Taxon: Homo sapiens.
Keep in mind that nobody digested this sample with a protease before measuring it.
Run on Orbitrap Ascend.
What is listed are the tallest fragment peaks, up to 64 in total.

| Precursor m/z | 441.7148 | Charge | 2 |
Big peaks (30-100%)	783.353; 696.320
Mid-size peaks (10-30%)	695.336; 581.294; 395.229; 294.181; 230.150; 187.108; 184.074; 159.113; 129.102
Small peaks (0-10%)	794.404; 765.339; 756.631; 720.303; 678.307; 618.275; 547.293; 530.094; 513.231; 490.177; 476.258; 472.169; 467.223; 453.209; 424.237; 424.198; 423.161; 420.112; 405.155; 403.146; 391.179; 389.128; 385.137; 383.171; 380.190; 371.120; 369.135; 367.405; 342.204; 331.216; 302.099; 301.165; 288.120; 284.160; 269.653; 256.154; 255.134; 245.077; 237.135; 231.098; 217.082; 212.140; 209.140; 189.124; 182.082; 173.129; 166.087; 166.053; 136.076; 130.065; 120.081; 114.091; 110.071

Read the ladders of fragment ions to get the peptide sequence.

For the precursor at m/z 441.7148 in charge state 2+, the neutral mass is 881.415 Da.

The y-ion series, read from the C-terminus, with a start of 19.018 (water plus a proton):
y1 166.087: +147.069 = F
y2 294.181: +128.094 = K
y3 395.229: +101.048 = T
y 581.294: +186.065 = a mass that would fit W, or A + D, or E + G
y 696.320: +115.026 = D
y 783.353: +87.033 = S
Interval from the last y ion to the full peptide (MH+): 99.07 = V

Partial sequence: VSD[186.065 Da]TKF.

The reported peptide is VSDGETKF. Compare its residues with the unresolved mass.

The gap of 186.065 is GE, calculated 186.064.
Total: 881.413 Da calculated, 881.415 Da from the precursor.

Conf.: very strong
Annotated peaks:
120.081 → imm F
159.113 → a_2
166.087 → y_1
187.108 → b_2
212.140 → internal TK-18
230.150 → internal TK
231.098 → internal ET
288.120 → internal GET
294.181 → y_2
302.099 → internal DGE
383.171 → y_7-18^2+
389.128 → internal SDGE
395.229 → y_3
403.146 → internal DGET
581.294 → y_5
678.307 → y_6-18
696.320 → y_6
765.339 → y_7-18
783.353 → y_7